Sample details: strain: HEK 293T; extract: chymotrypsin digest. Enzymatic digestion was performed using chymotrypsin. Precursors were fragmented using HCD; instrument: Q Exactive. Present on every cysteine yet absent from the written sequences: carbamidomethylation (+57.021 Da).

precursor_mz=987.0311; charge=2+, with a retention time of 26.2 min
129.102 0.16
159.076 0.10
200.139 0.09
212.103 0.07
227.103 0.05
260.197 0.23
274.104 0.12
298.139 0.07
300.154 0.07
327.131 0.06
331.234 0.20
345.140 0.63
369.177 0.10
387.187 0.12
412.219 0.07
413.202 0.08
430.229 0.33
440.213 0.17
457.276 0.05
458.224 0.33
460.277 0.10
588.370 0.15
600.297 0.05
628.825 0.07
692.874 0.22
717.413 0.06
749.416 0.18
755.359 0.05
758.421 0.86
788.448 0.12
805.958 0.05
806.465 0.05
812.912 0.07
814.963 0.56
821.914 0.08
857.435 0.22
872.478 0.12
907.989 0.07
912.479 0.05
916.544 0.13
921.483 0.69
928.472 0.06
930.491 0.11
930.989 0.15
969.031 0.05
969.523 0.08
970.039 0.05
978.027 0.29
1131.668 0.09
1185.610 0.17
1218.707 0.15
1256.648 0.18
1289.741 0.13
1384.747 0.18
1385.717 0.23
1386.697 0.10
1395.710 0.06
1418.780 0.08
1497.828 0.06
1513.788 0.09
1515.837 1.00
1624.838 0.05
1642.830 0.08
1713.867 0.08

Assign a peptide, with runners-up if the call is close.
ASADLPEASSKKAEKEAKL, 99%

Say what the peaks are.
159.08 (b_2), 200.14 (internal-KA), 212.10 (b_3-H2O), 227.10 (internal-PE), 260.20 (y_2), 274.10 (internal-SAD), 298.14 (internal-PEA), 300.15 (internal-ADL), 327.13 (b_4-H2O), 331.23 (y_3), 345.14 (b_4), 369.18 (internal-EKE-H2O), 387.19 (internal-EKE), 430.23 (a_5), 440.21 (b_5-H2O), 457.28 (internal-KKAE), 458.22 (b_5), 460.28 (y_4), 588.37 (y_5), 600.30 (internal-PEASSK), 628.83 (b_13++), 717.41 (y_6), 749.42 (y_14-H2O++), 755.36 (b_8), 758.42 (y_14++), 788.45 (y_7), 805.96 (y_15-H2O++), 806.47 (y_15-H2O++ isotope), 812.91 (b_16-H2O++), 814.96 (y_15++), 821.91 (b_16++), 857.44 (b_17++), 872.48 (y_16++), 907.99 (y_17++), 912.48 (b_18-H2O++), 916.54 (y_8), 921.48 (b_18++), 978.03 (p-H2O++), 1131.67 (y_10), 1185.61 (b_12), 1218.71 (y_11), 1256.65 (b_13), 1289.74 (y_12), 1418.78 (y_13), 1497.83 (y_14-H2O), 1513.79 (b_15), 1515.84 (y_14), 1642.83 (b_16), 1713.87 (b_17)